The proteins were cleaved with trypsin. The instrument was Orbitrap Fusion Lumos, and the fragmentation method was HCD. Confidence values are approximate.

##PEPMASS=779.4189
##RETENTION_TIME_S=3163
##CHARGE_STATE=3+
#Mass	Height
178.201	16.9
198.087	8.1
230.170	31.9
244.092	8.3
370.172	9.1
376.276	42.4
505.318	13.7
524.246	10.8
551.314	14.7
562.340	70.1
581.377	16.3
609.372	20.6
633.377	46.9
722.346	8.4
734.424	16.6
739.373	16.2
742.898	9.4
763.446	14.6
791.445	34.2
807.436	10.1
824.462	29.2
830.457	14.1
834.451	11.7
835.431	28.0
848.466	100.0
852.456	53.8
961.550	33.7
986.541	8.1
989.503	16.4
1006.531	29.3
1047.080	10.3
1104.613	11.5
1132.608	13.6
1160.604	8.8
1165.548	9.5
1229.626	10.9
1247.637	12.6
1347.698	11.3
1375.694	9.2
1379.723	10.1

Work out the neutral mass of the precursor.
It comes to 2335.235 Da, via (m/z − 1.00728) × 3.

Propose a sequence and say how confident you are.
QDPIRELPGPGSQLGGTAGEK[TMT6plex] - 0.99

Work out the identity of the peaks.
whole tag 230.170; b2 244.092; int. PGSQ 370.172; y1 376.276; y2 505.318; int. PGPGSQ 524.246; y3 562.340; int. PIREL 609.372; y4 633.377; b6-NH3 722.346; y5 734.424; b6 739.373; y14^2 742.898; y6 791.445; a7 824.462; y7-H2O 830.457; b7-H2O 834.451; b7-NH3 835.431; y7 848.466; b7 852.456; y8 961.550; b9-NH3 989.503; b9 1006.531; y19^2 1047.080; a11 1132.608; b11 1160.604; b12-H2O 1229.626; b12 1247.637; a13 1347.698; b13 1375.694

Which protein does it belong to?
Translation initiation factor eIF2B subunit delta (Eif2b4, Q61749), residues 70 to 90.

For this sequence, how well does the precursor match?
The theoretical m/z is 779.4184, which gives an error of +0.6 ppm.

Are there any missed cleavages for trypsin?
Yes, 1; the enzyme did not cut after R5.

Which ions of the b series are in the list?
b2, b6, b7, b9, b11, b12 and b13.